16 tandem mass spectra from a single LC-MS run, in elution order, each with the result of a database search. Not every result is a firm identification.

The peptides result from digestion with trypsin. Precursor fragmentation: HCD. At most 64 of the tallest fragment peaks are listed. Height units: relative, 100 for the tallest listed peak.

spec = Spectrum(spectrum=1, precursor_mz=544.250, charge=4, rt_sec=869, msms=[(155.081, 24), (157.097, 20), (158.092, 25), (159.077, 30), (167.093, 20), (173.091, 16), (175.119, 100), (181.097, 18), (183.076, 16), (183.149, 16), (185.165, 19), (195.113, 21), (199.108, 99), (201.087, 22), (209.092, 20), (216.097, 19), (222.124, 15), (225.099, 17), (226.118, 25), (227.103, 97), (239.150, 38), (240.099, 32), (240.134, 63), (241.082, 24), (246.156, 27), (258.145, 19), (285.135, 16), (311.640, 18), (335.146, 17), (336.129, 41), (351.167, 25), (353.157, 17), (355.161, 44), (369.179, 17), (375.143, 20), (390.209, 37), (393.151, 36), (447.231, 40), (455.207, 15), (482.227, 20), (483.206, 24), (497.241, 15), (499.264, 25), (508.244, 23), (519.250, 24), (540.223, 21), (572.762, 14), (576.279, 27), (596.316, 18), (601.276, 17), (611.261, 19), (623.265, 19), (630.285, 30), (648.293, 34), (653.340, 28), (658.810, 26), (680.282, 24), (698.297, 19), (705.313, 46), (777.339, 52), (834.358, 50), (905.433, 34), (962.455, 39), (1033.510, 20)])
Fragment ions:
mz,ion
175.12,y1 +R
390.21,y3 +SQ
519.25,y4 +E
648.29,y5 +E
777.34,y6 +E
962.46,y7 +K(+57.02)
658.81,y10++ +PEQ
216.10,b2 +QS
353.16,b3 +H
158.09,y1-NH3
630.29,y5-H2O
601.28,y9-H2O++
335.15,b3-H2O
336.13,b3-NH3
483.21,b4-NH3
355.16,internal PEQ
Suggested sequence: QSHFASAEPEQK(+57.02)EEESQR
P(correct): 0.55
Also possible: QSHFASAEPEQKE(+57.02)EESQR (prob. 0.05); none of these (prob. 0.40)
The peaks do not settle the modification site.
Observed mass: 2172.971 Da

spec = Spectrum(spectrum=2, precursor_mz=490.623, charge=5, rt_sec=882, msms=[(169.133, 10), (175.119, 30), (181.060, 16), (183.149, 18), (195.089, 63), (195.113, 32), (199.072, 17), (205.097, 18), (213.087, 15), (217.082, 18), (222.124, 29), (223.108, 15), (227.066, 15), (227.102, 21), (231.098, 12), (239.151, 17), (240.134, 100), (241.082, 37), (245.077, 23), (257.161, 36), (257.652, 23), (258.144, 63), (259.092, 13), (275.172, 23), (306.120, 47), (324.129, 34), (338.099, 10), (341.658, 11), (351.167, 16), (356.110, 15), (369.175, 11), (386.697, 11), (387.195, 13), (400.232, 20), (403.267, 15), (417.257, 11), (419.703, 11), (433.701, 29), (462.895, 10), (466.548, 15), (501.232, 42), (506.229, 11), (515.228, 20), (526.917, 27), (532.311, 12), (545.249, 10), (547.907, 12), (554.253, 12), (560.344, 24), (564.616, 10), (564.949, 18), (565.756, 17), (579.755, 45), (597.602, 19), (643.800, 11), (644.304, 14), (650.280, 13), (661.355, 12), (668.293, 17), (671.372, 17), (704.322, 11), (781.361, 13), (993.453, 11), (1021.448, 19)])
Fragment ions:
mz,ion
275.17,y2 +QK
403.27,y3 +K
532.31,y4 +E
661.36,y5 +E
195.09,b2 +HG
324.13,b3 +E
341.66,b5++ +W(+15.99)R
433.70,b7++ +PS
515.23,b8++ +Y
579.76,b9++ +E
643.80,b10++ +K
257.16,y2-H2O
258.14,y2-NH3
257.65,y4-H2O++
386.70,y6-H2O++
306.12,b3-H2O
506.23,b8-H2O++
545.25,internal GEW(+15.99)R
644.30,b10++ iso1
Suggested sequence: HGEW(+15.99)RPSYEKEEDEEEKQK
P(correct): 0.70
Also possible: none of these (prob. 0.30)
Observed mass: 2448.079 Da

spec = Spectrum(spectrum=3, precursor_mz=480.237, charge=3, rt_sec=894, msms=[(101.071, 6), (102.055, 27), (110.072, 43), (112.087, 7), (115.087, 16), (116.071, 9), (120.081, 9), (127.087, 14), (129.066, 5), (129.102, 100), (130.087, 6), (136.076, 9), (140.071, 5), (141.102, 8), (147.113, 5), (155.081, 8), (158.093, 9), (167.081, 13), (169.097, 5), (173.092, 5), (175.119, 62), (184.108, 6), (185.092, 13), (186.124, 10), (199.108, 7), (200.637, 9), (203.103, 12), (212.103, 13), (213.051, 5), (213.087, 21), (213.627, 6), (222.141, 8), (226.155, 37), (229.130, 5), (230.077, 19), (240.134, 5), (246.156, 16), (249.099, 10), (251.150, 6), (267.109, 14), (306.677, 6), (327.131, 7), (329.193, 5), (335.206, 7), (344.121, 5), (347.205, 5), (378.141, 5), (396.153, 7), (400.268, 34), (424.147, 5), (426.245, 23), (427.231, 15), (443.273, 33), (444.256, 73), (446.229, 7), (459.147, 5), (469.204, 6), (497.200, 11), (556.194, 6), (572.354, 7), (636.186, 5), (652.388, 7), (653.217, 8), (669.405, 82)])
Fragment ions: -
Suggested sequence: no peptide assigned
Observed mass: 1437.689 Da

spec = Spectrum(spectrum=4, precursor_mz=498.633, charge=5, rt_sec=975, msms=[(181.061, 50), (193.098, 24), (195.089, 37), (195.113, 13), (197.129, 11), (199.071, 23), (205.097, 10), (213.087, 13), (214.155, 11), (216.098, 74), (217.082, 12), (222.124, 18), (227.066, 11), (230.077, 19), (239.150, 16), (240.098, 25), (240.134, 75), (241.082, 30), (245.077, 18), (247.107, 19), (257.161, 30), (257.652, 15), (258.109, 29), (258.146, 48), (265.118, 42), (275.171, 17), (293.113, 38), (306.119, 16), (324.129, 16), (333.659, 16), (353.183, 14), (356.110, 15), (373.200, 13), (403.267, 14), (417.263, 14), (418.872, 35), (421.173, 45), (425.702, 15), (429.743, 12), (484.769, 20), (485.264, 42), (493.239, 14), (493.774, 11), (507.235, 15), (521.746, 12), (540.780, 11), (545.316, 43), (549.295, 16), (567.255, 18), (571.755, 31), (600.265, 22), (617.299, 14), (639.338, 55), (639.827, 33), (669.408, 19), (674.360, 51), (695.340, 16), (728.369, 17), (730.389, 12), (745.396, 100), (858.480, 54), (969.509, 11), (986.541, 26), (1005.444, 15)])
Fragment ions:
mz,ion
275.17,y2 +QK
403.27,y3 +K
195.09,b2 +HG
324.13,b3 +E
333.66,b5++ +WR
425.70,b7++ +PS
507.24,b8++ +Y
571.76,b9++ +E
567.26,b13+++
257.16,y2-H2O
258.15,y2-NH3
257.65,y4-H2O++
306.12,b3-H2O
Suggested sequence: HGEWRPSYEK(+57.02)QEDEEEKQK
P(correct): 0.40
Also possible: HGEWRPSYEKQED(+57.02)EEEKQK (prob. 0.05); none of these (prob. 0.55)
The peaks do not settle the modification site.
Observed mass: 2488.129 Da

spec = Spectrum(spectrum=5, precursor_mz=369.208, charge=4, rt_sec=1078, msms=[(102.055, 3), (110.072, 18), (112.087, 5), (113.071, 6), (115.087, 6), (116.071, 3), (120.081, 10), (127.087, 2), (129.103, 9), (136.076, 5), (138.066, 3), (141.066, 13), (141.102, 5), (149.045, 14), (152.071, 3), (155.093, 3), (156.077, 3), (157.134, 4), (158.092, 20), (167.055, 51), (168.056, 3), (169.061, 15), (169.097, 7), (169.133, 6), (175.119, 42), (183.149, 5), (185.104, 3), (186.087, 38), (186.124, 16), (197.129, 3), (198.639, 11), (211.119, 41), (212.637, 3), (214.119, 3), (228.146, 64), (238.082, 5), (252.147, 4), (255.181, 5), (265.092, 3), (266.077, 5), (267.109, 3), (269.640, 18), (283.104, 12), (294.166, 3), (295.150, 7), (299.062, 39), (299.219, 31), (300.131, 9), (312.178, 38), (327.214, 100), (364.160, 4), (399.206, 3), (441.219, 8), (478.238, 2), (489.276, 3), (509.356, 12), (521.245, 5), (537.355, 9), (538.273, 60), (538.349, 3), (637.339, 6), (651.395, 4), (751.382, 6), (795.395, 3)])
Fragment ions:
mz,ion
175.12,y1 +R
312.18,y2 +H
441.22,y3 +E
538.27,y4 +P
269.64,y4++
637.34,y5 +V
751.38,y6 +N
228.15,b2 +AR
327.21,b3 +V
212.64,b4++ +P
537.36,b5 +L
651.40,b6 +N
158.09,y1-NH3
294.17,y2-H2O
295.15,y2-NH3
521.25,y4-NH3
211.12,b2-NH3
299.22,a3
509.36,a5
169.13,internal VP-CO
186.09,internal NA
186.12,internal NV-CO
197.13,internal VP
214.12,internal NV
267.11,internal EH
300.13,internal NAN
364.16,internal PEH
102.06,Imm-E
110.07,Imm-H
112.09,Imm-R-NH3
Suggested sequence: ARVPLNANVPEHR at M+1
P(correct): 0.99
PTMs: none | Calculated monoisotopic mass: 1471.8008 Da | Observed mass: 1472.803 Da (M+1 peak)

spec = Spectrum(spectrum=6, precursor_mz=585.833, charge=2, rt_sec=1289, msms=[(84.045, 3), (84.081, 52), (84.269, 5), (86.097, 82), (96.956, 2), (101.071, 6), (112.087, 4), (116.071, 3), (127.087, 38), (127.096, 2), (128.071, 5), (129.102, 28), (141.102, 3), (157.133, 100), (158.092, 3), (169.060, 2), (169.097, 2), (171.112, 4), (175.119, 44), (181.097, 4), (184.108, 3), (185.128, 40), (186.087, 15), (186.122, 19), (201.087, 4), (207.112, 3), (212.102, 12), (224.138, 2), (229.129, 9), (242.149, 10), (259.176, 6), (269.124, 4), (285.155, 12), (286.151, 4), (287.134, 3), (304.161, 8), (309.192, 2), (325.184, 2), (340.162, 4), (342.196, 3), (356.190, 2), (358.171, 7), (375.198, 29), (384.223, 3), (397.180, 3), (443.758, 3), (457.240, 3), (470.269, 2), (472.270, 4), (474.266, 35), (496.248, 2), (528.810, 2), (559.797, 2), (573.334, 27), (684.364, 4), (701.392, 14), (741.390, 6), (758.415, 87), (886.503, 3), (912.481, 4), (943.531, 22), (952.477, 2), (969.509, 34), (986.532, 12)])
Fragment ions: -
Suggested sequence: not identified
Observed mass: 1169.651 Da

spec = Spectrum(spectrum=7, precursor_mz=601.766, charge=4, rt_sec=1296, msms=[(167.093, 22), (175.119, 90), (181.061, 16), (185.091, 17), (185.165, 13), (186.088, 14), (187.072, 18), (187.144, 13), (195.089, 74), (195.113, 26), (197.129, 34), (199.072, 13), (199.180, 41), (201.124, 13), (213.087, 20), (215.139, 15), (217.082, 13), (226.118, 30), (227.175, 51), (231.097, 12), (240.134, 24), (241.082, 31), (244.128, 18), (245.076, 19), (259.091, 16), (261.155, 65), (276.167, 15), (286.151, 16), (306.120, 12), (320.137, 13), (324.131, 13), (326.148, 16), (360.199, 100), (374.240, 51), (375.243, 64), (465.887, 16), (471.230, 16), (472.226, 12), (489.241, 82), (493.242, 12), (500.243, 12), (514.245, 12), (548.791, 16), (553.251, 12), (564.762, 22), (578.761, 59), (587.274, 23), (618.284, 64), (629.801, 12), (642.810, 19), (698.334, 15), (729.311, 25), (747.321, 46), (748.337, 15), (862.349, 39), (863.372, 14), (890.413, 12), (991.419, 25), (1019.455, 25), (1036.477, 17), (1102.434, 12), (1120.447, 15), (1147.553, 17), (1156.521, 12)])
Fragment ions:
mz,ion
175.12,y1 +R
360.20,y3 +GQ
489.24,y4 +E
618.28,y5 +E
747.32,y6 +E
862.35,y7 +D
1120.45,y9 +EE
195.09,b2 +HG
324.13,b3 +E
514.25,b8++
1156.52,b9 +E
578.76,b9++
642.81,b10++ +K
553.25,b13+++ +EED
286.15,y2-NH3
471.23,y4-H2O
729.31,y6-H2O
1102.43,y9-H2O
306.12,b3-H2O
698.33,b11-H2O++
167.09,a2
185.09,internal PS
186.09,internal GQ
187.07,internal GE
217.08,internal ED-CO
231.10,internal EE-CO
241.08,internal EE-H2O
245.08,internal ED
259.09,internal EE
Suggested sequence: HGEWR(+14.02)PSYEKEEDEEEGQR
P(correct): 0.35
Also possible: HGEWRPSYE(+14.02)KEEDEEEGQR (prob. 0.25); HGE(+14.02)WRPSYEKEEDEEEGQR (prob. 0.15); none of these (prob. 0.25)
The peaks do not settle the modification site.
Observed mass: 2403.035 Da

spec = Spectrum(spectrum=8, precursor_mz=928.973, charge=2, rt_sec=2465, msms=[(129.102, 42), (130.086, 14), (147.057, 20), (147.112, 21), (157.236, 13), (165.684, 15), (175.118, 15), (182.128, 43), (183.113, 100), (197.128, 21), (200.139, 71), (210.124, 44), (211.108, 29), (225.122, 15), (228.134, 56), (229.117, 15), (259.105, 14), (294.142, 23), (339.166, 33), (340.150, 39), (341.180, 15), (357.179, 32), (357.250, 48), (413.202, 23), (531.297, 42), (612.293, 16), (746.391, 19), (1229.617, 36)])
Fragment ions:
mz,ion
147.11,y1 +K
357.25,y3 +PL
531.30,y4 +C(+71.04)
746.39,y6 +SQ
1229.62,y11
228.13,b2 +QV
357.18,b3 +E
129.10,y1-H2O
130.09,y1-NH3
210.12,b2-H2O
211.11,b2-NH3
339.17,b3-H2O
340.15,b3-NH3
200.14,a2
229.12,internal VE
413.20,internal PSEV
Suggested sequence: QVELSAPSEVASQC(+71.04)PLK
P(correct): 0.40
Also possible: none of these (prob. 0.60)
Observed mass: 1855.931 Da

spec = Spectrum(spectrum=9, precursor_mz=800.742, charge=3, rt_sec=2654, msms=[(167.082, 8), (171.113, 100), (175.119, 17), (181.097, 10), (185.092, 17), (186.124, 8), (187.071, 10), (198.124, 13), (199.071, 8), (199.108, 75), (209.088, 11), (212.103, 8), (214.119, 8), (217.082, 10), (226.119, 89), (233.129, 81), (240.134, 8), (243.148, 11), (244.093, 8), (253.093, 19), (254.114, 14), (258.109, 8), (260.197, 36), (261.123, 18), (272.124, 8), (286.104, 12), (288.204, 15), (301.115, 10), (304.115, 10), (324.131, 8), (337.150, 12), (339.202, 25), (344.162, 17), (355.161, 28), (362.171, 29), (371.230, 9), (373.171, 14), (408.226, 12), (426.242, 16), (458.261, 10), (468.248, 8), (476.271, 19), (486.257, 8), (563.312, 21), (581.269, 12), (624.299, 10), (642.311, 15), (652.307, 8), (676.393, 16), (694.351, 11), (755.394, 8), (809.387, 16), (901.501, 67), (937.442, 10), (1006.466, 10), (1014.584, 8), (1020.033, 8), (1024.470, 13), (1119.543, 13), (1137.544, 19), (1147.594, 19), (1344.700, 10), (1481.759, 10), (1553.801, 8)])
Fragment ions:
mz,ion
260.20,y2 +IK
476.27,y4 +SE
676.39,y6 +LS
901.50,y8 +PQ
1014.58,y9 +L
1344.70,y12 +DQS
1481.76,y13 +H
199.11,b2 +TP
362.17,b3 +Y
371.23,y3-H2O
458.26,y4-H2O
181.10,b2-H2O
344.16,b3-H2O
171.11,a2
254.11,internal PSS-H2O
272.12,internal PSS
286.10,internal SSE-H2O
304.12,internal SSE
324.13,internal AHD
339.20,internal LPQ
373.17,internal PSST
486.26,internal PSSTI
642.31,internal PQLSSE
Suggested sequence: TPYPSSTIAHDQSLPQLSSEIK at M+1
P(correct): 0.90
PTMs: none | Calculated monoisotopic mass: 2398.2016 Da | Observed mass: 2399.204 Da (M+1 peak)

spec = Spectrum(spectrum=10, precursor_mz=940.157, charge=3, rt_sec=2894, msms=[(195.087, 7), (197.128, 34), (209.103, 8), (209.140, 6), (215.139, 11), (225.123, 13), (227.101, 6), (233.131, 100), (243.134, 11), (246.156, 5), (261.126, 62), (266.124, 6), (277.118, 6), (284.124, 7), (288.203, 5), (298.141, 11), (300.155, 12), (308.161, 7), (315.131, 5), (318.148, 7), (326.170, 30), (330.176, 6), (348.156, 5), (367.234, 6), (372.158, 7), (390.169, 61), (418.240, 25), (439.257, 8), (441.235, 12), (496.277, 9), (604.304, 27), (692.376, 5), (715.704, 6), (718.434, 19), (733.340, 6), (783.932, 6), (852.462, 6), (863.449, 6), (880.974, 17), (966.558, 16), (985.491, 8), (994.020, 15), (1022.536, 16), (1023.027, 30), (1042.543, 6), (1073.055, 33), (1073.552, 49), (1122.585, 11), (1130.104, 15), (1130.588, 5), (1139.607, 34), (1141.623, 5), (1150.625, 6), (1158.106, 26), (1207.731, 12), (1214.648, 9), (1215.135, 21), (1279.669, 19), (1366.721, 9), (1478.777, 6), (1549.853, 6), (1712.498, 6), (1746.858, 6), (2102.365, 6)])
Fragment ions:
mz,ion
246.16,y2 +AR
418.24,y4 +AT
604.30,y6 +GE
733.34,y7 +E
1042.54,y10 +PVL
1139.61,y11 +P
783.93,y15++
852.46,y16++ +H
880.97,y17++ +G
994.02,y19++ +PE
1022.54,y20++ +G
1073.06,y21++ +T
1158.11,y23++ +GI
1214.65,y24++ +L
261.13,b2 +M(+15.99)I
390.17,b3 +E
330.18,y3-NH3
1122.59,y11-NH3
197.13,b2-CH4SO
326.17,b3-CH4SO
372.16,b3-H2O
439.26,b4-CH4SO
496.28,b5-CH4SO
233.13,a2
195.09,internal GH
209.10,internal HA
215.14,internal IT
225.12,internal IE-H2O
227.10,internal PE
243.13,internal IE
266.12,internal GHA
284.12,internal GPE
300.16,internal ELG
1073.55,y21++ iso1
Suggested sequence: M(+15.99)IELGITGPEGHALSRPPVLEGEATAR at M+1
P(correct): 0.99
PTMs: oxidation on M1 | Calculated monoisotopic mass: 2816.4491 Da | Observed mass: 2817.449 Da (M+1 peak)

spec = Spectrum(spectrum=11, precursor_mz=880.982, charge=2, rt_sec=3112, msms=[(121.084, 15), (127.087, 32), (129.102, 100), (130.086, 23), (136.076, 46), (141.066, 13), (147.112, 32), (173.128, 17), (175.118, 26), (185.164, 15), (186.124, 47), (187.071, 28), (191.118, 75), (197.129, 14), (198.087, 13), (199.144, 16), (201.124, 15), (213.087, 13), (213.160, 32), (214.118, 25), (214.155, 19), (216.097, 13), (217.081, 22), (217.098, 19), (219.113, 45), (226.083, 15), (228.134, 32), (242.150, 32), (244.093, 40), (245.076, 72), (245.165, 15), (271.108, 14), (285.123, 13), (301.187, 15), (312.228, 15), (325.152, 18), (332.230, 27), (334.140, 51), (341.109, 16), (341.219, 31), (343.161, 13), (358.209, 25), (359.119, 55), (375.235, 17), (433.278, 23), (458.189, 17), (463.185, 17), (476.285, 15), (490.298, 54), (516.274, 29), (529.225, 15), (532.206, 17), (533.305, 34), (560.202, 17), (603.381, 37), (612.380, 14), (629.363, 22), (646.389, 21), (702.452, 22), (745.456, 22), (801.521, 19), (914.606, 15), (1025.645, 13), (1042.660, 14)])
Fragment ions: -
Suggested sequence: unidentified
Observed mass: 1759.949 Da

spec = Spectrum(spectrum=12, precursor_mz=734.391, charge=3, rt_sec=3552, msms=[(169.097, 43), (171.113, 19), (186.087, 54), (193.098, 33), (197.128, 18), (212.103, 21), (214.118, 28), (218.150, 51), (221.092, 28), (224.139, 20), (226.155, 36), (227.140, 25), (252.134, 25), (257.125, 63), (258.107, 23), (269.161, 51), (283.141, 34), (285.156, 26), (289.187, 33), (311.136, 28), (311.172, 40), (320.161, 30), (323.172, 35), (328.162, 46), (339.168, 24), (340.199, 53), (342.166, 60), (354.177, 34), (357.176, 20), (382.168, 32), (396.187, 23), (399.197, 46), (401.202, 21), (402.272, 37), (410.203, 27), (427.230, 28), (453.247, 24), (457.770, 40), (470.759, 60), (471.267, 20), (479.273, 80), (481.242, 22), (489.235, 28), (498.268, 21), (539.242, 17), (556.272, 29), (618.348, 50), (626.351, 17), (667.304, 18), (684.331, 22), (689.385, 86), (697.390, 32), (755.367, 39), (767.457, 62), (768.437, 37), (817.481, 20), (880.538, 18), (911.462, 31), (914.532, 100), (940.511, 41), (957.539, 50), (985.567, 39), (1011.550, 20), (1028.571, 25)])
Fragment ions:
mz,ion
218.15,y2 +AK
289.19,y3 +A
402.27,y4 +L
618.35,y6 +SE
689.39,y7 +A
957.54,y9 +PK(+43.01)
479.27,y9++
1028.57,y10 +A
214.12,b3 +AAA
328.16,b4 +N
399.20,b5 +A
498.27,b6 +V
684.33,b8 +EG
755.37,b9 +A
911.46,b11 +VG
940.51,y9-NH3
470.76,y9-NH3++
1011.55,y10-NH3
311.14,b4-NH3
382.17,b5-NH3
481.24,b6-NH3
667.30,b8-NH3
257.13,internal AAN
258.11,internal EGA
285.16,internal NAV
320.16,internal VGY
340.20,internal APK(+43.01)
357.18,internal AVEG
401.20,internal ASEL
427.23,internal PK(+43.01)AS
556.27,internal PK(+43.01)ASE
Suggested sequence: AAANAVEGAVGYVAPK(+43.01)ASELAAK
P(correct): 0.90
PTMs: carbamylation on K16 | Calculated monoisotopic mass: 2200.1488 Da | Observed mass: 2200.151 Da

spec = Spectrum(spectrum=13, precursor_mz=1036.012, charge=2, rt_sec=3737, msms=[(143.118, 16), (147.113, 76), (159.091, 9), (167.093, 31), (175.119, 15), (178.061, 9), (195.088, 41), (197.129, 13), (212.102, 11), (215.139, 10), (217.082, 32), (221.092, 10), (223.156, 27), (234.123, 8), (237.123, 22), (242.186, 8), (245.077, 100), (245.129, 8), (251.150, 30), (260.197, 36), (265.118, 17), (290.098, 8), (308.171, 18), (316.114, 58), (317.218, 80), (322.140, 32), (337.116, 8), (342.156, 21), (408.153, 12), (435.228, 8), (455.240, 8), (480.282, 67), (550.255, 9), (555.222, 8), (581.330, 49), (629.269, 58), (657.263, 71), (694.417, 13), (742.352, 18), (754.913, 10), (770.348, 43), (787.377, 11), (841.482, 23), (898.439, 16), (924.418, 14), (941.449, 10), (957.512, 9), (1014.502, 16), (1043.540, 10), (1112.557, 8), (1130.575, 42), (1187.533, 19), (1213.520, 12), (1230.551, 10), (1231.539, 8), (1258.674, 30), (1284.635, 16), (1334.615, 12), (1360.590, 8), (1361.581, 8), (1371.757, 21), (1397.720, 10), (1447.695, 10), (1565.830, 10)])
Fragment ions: -
Suggested sequence: no peptide assigned
Observed mass: 2070.009 Da

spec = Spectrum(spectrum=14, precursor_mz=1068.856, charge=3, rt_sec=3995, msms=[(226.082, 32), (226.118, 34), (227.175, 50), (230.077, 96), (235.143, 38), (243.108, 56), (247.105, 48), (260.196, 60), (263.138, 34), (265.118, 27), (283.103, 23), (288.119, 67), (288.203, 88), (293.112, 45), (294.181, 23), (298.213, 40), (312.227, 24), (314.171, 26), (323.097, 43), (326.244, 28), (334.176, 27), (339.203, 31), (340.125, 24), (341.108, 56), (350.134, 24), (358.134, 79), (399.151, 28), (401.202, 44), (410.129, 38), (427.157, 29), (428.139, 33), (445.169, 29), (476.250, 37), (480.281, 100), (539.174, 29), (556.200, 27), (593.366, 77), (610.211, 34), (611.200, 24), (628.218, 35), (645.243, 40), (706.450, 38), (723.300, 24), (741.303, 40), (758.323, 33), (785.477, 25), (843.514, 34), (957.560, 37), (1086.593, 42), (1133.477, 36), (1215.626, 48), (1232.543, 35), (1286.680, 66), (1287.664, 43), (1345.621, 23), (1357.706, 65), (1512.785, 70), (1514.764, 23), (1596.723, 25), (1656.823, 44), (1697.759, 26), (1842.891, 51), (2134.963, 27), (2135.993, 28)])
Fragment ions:
mz,ion
260.20,y2 +LK
480.28,y4 +GY
593.37,y5 +L
706.45,y6 +L
843.51,y7 +H
957.56,y8 +N
1086.59,y9 +E
1215.63,y10 +E
1286.68,y11 +A
1357.71,y12 +A
1656.82,y15 +GNQ
1842.89,y17 +GE
2134.96,y19 +YE
230.08,b2 +DN
358.13,b3 +Q
445.17,b4 +S
645.24,b6 +EA
758.32,b7 +L
340.13,b3-H2O
341.11,b3-NH3
427.16,b4-H2O
428.14,b4-NH3
556.20,b5-H2O
628.22,b6-NH3
741.30,b7-NH3
227.18,internal LI
235.14,internal VY-CO
243.11,internal NQ
263.14,internal VY
265.12,internal YE-CO
288.12,internal SEA
293.11,internal YE
298.21,internal ALI
312.23,internal IVV
314.17,internal EAL
326.24,internal LIV
334.18,internal LGY
350.13,internal YEG
401.20,internal SEAL
Suggested sequence: DNQSEALIVVYEGEGNQAAEENHLLGYLK at M+1
P(correct): 0.99
PTMs: none | Calculated monoisotopic mass: 3202.5419 Da | Observed mass: 3203.546 Da (M+1 peak)

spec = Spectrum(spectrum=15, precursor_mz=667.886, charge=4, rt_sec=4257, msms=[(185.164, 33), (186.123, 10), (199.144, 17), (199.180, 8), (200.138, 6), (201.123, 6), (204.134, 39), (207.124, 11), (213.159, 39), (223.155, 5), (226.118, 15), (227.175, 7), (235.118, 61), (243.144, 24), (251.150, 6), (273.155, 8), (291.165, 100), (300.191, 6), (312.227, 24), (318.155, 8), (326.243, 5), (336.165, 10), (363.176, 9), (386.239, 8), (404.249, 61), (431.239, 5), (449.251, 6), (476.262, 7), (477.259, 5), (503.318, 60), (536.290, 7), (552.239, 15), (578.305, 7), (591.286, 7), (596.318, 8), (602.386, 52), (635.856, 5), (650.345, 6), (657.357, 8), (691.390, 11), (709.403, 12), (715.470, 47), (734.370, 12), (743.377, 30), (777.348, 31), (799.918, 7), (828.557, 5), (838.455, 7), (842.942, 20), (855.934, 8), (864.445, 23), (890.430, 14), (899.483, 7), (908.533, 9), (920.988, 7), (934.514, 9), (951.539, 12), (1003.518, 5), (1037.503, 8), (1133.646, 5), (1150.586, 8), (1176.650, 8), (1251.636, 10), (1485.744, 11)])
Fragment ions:
mz,ion
204.13,y2 +GK
291.17,y3 +S
404.25,y4 +L
503.32,y5 +V
602.39,y6 +V
715.47,y7 +L
828.56,y8 +I
243.14,b2 +AK(+43.01)
477.26,b4 +PH
578.31,b5 +T
691.39,b6 +I
838.46,b7 +F
951.54,b8 +L
1176.65,b10 +PQ
657.36,b11++ +H
864.45,b15++
920.99,b16++ +L
186.12,y2-H2O
273.16,y3-H2O
386.24,y4-H2O
226.12,b2-NH3
934.51,b8-NH3
855.93,b15-NH3++
185.16,internal LV-CO
199.14,internal VV
199.18,internal LI-CO
201.12,internal LS
207.12,internal PH-CO
213.16,internal LV
223.16,internal HI-CO
227.18,internal LI
235.12,internal PH
251.15,internal HI
300.19,internal VLS
312.23,internal LVV
318.16,internal PHT-H2O
326.24,internal ILV
336.17,internal PHT
363.18,internal PQH
449.25,internal PHTI
476.26,internal LPQH
591.29,internal PQHID
596.32,internal PHTIF
709.40,internal PHTIFL
Suggested sequence: AK(+43.01)PHTIFLPQHIDADLILVVLSGK
P(correct): 0.65
Also possible: (+43.01)-AKPHTIFLPQHIDADLILVVLSGK (prob. 0.25)
The peaks do not settle the modification site.
Observed mass: 2667.515 Da

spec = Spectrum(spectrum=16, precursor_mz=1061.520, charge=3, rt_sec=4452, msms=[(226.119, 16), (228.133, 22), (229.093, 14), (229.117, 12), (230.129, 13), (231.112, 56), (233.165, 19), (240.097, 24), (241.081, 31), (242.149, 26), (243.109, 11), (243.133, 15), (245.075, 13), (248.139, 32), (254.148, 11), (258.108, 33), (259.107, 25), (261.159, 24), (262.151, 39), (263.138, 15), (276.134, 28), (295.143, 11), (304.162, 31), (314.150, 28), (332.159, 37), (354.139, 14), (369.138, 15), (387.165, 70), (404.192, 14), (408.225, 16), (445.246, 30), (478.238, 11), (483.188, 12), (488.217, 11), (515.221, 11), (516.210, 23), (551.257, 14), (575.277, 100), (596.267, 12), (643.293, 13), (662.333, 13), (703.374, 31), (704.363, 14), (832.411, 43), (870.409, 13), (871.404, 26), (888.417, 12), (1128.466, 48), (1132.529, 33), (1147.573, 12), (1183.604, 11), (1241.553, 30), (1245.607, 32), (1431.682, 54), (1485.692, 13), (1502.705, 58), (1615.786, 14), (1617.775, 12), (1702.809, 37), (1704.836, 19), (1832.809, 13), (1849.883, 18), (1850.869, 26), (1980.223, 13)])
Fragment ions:
mz,ion
262.15,y2 +SR
575.28,y5 +PSE
703.37,y6 +K
832.41,y7 +E
1132.53,y10 +AND
1245.61,y11 +L
1431.68,y13 +GE
1502.71,y14 +A
1615.79,y15 +L
1702.81,y16 +S
1849.88,y17 +F
1147.57,y21++
276.13,b2 +QF
404.19,b3 +Q
888.42,b7
1485.69,y14-NH3
259.11,b2-NH3
387.17,b3-NH3
515.22,b4-H2O
516.21,b4-NH3
643.29,b5-H2O
870.41,b7-H2O
871.40,b7-NH3
248.14,a2
228.13,internal NL
233.17,internal FL-CO
240.10,internal QE-H2O
242.15,internal LAG
243.11,internal QN
243.13,internal EL
245.08,internal DE
258.11,internal QE
261.16,internal FL
314.15,internal PSF-H2O
332.16,internal PSF
408.23,internal FLF
445.25,internal LPSF
Suggested sequence: QFQEQNLPSFLFSLAGELANDEKPSESR at M+1
P(correct): 0.99
PTMs: none | Calculated monoisotopic mass: 3180.5364 Da | Observed mass: 3181.538 Da (M+1 peak)